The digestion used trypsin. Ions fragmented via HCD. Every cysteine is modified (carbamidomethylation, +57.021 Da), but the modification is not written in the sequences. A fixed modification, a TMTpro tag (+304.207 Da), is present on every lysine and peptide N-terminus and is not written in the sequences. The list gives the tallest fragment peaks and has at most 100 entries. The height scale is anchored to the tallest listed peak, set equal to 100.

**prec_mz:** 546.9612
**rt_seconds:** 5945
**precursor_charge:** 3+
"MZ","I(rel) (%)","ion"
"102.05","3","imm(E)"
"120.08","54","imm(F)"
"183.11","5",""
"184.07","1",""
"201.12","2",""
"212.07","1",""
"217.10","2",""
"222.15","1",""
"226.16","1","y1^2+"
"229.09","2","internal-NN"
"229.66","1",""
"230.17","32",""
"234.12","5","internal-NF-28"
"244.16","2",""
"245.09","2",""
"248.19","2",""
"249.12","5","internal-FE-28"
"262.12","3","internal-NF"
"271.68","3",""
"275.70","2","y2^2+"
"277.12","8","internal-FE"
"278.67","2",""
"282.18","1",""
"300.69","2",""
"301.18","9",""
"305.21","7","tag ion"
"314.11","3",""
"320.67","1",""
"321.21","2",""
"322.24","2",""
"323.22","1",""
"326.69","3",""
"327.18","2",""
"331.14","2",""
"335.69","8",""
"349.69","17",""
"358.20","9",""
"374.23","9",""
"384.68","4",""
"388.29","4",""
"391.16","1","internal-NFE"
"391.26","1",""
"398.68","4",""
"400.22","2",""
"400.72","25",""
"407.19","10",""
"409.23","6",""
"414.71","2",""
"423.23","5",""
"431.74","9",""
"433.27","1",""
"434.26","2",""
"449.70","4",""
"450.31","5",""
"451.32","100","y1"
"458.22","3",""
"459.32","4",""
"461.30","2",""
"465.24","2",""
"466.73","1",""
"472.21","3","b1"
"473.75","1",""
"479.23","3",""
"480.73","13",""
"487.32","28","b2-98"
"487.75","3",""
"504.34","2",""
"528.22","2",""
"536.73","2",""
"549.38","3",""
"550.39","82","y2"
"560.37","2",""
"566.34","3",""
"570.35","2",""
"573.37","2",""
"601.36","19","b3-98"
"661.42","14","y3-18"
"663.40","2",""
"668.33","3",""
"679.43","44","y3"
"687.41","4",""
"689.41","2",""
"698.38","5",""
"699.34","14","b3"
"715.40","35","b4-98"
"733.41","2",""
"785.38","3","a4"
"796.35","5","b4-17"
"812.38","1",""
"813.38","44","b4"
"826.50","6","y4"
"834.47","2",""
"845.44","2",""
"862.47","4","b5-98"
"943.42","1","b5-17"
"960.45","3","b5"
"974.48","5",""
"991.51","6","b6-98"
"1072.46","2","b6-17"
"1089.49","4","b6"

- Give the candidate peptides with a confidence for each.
  S[Phospho]INNFEVK
Estimated confidence: 99%